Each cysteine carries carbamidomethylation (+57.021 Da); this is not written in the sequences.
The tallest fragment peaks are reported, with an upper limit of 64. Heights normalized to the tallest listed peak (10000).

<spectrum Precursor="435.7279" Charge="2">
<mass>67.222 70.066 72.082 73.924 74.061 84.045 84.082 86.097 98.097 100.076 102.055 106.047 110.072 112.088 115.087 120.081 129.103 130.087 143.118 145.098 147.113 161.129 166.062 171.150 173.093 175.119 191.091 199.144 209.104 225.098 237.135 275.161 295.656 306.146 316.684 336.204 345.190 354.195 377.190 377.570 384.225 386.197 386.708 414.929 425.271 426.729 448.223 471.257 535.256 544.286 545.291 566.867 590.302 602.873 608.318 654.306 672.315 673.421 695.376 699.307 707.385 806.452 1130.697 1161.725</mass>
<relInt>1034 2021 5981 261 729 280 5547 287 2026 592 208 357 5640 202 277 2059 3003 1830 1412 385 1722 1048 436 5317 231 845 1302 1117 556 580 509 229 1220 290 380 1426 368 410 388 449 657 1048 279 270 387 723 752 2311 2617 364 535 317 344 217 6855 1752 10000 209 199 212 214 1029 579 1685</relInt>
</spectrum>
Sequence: VVHSGPM[Oxidation]K (99%)
Formula: C37H63N11O11S
Error: -1.9 ppm
Explained intensity: 72%
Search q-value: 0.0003
Protein match: UvrABC system protein A (uvrA4, A0ABY3Z8P0)
Position in protein: 636-643
Taxon: Streptomyces rimosus
Neutral mass: 869.441 Da
Residues the ladder does not order: G5-M7
Fragment annotation:
147.113  y1
448.223  y4
535.256  y5
672.315  y6
386.197  y7++
199.144  b2
336.204  b3
129.103  y1-H2O
130.087  y1-NH3
384.225  y4-CH4SO
471.257  y5-CH4SO
608.318  y6-CH4SO
654.306  y6-H2O
707.385  y7-CH4SO
354.195  y7-CH4SO++
377.190  y7-H2O++
171.150  a2
426.729  precursor-H2O++
225.098  internal-HS
237.135  internal-VH
70.066  Imm-P
72.082  Imm-V
84.082  Imm-K-NH3
110.072  Imm-H

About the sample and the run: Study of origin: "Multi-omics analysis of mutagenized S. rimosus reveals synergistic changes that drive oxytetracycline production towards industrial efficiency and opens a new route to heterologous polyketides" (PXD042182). organism=Streptomyces rimosus subsp. rimosus. Multi-omics comparison of wild-type Streptomyces rimosus with a classical-mutagenesis oxytetracycline hyperproducer, and a derivative in which the oxytetracycline cluster was deleted, grown in mannitol minimal medium. Label-free proteomes were taken during the oxytetracycline production phase (24 h) in biological triplicates. The runs here are MaxQuant peak-list partitions that each contain spectra from all samples. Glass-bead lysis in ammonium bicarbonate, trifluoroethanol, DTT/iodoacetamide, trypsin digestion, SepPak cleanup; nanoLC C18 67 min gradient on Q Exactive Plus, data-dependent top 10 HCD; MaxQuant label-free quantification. Recorded for this sample: material: cells. For digestion, trypsin was used. Fragment peaks have been charge-reduced to 1+ wherever their charge could be determined.